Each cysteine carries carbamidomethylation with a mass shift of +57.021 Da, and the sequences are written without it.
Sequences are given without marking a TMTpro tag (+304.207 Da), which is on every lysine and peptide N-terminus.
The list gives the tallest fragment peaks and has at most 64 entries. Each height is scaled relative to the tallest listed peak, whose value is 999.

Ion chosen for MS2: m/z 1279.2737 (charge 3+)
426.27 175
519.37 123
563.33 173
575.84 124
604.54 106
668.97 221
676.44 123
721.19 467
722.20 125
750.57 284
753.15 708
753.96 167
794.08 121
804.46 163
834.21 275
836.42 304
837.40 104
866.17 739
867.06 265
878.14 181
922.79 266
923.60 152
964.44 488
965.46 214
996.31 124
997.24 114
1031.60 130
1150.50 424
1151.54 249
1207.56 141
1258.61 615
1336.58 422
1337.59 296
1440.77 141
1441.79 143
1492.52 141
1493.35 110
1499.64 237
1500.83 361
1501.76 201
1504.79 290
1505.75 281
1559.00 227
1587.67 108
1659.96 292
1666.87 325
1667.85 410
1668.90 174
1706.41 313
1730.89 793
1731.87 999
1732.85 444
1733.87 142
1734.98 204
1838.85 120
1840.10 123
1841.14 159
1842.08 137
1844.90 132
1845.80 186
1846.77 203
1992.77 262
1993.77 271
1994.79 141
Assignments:
m/z 426.27: y4
m/z 563.33: y5 +H
m/z 676.44: y6 +L
m/z 804.46: y7 +Q
m/z 1031.60: y9 +NI
m/z 1504.79: y14
m/z 753.15: y14(2+)
m/z 1730.89: y16 +PE
m/z 866.17: y16(2+)
m/z 922.79: y17(2+) +L
m/z 996.31: y18(2+) +F
m/z 834.21: y22(3+)
m/z 1500.83: y26(2+)
m/z 519.37: b2 +VD
m/z 836.42: b5 +SDD
m/z 964.44: b6 +Q
m/z 1150.50: b7 +W
m/z 575.84: b7(2+)
m/z 1207.56: b8 +G
m/z 1336.58: b9 +E
m/z 668.97: b9(2+)
m/z 1499.64: b10 +Y
m/z 794.08: b11(2+) +S
m/z 1845.80: b13 +CV
m/z 1992.77: b14 +F
m/z 837.40: b5 iso1
m/z 965.46: b6 iso1
m/z 1151.54: b7 iso1
m/z 1337.59: b9 iso1
m/z 1505.75: y14 iso1
m/z 1731.87: y16 iso1
m/z 1846.77: b13 iso1
m/z 1993.77: b14 iso1
Best match: VDSDDQWGEYSCVFLPEPM(ox)GTANIQLHGPPR
Conf.: secure
Alternative assignments: none in contention
Calculated mass: 3834.7943 Da
Precursor error: +1.3 ppm
Intensity explained: 60%
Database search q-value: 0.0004
Source protein: Basigin (BSG, P35613)
Order not fixed by the main ion series: V1-D2, S3-D5, C12-V13, P16-E17, P18-A22, N23-I24, G28-R31

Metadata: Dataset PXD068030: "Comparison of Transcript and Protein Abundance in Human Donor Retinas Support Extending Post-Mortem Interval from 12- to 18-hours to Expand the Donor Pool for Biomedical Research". The sample derives from Homo sapiens. Experimental condition: material: retina (macular punch inferior to fovea); mixed in multiplex: post-mortem interval 12 h and 18 h, 7 donors; fraction: high pH fraction 22% acetonitrile. Proteins were digested with trypsin. Recorded with CID fragmentation (instrument: Orbitrap Eclipse). Low-resolution MS/MS; allow 0.5 m/z on fragment masses.